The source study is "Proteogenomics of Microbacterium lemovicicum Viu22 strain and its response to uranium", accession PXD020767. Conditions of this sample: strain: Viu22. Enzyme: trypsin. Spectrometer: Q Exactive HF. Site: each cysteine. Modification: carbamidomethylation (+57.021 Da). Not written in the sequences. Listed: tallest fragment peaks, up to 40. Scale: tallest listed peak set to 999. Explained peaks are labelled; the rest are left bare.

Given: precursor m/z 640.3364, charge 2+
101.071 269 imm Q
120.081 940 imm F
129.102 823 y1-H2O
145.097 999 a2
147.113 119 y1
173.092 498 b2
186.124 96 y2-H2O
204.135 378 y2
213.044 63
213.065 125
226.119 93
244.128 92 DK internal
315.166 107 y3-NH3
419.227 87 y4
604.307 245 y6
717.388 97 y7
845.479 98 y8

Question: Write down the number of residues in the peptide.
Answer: The peptide is 12 residues long.

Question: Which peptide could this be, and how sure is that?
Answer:
#1 TAFDKLNASQGK: very strong